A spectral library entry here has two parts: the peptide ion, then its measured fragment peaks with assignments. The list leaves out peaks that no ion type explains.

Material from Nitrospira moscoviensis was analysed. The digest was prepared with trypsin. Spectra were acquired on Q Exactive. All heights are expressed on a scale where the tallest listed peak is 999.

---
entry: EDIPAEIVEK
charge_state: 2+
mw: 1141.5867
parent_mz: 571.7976
peak_mz: [84.045, 84.081, 86.096, 102.055, 129.102, 141.101, 147.112, 169.096, 217.080, 227.064, 245.075, 258.144, 276.153, 298.139, 375.220, 393.221, 411.221, 488.303, 510.288, 617.344, 688.380, 785.437]
y: [62, 57, 999, 46, 87, 69, 124, 104, 76, 326, 609, 55, 87, 274, 110, 267, 221, 67, 91, 60, 169, 386]
assignment: ["immonium E-H2O", "immonium K-NH3", "immonium L/I", "a(1)", "y(1)-H2O", "int PA-CO", "y(1)", "int PA", "a(2)", "b(2)-H2O", "b(2)", "y(2)-H2O", "y(2)", "int PAE", "y(3)", "y(7)^2", "int IPAE", "y(4)", "int PAEIV", "y(5)", "y(6)", "y(7)"]
Estimated confidence: secure, 99%

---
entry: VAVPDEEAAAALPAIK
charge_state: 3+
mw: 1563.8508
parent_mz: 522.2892
peak_mz: [129.101, 130.086, 143.116, 147.111, 171.112, 260.196, 282.181, 342.128, 374.120, 428.286, 471.173, 541.369, 612.408, 683.443, 754.479]
y: [404, 193, 157, 257, 563, 340, 145, 376, 156, 999, 222, 205, 321, 294, 144]
assignment: ["y(1)-H2O", "y(1)-NH3", "a(2)", "y(1)", "b(2)", "y(2)", "int ALP", "int PDE", "int DEE", "y(4)", "int PDEE", "y(5)", "y(6)", "y(7)", "y(8)"]
Estimated confidence: secure, 99%

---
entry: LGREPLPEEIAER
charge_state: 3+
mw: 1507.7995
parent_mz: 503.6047
peak_mz: [175.118, 277.157, 300.154, 456.257, 488.275, 553.303, 617.317, 638.392, 666.391, 746.357, 843.408]
y: [999, 537, 320, 288, 389, 395, 616, 905, 842, 594, 839]
assignment: ["y(1)", "b(5)^2", "y(5)-H2O^2", "b(4)", "y(4)", "b(5)", "y(5)", "a(6)", "b(6)", "y(6)", "y(7)"]
Estimated confidence: secure, 99%